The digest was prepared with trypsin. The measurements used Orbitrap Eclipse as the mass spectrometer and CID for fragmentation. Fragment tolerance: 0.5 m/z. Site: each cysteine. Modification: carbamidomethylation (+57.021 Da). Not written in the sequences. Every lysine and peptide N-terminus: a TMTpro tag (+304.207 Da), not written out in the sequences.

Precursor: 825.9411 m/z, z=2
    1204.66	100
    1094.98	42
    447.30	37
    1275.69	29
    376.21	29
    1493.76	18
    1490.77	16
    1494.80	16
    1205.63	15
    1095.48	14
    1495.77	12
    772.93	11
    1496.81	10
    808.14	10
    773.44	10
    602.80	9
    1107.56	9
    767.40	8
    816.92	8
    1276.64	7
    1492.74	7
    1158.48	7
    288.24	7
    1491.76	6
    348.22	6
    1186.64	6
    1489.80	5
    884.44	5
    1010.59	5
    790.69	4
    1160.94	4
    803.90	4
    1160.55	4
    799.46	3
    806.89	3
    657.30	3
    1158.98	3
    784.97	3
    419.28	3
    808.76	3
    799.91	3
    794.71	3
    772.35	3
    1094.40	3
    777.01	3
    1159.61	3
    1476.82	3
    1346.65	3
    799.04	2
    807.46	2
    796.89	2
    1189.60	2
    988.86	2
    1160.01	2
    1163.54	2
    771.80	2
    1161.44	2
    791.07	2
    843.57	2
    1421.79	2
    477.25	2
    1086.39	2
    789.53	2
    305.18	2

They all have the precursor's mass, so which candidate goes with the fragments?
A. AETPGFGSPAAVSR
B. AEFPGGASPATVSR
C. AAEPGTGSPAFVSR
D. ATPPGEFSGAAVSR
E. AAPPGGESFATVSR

E = AAPPGGESFATVSR.

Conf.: 99%
Ion assignments: 348.22 (a1), 376.21 (b1), 419.28 (a2), 447.30 (b2), 477.25 (y9++), 602.80 (y12++), 767.40 (y7), 816.92 (p-H2O++), 884.44 (b7), 1010.59 (y10), 1107.56 (y11), 1186.64 (y12-H2O), 1189.60 (b10), 1204.66 (y12), 1205.63 (y12 iso1), 1275.69 (y13), 1276.64 (y13 iso1), 1476.82 (b13)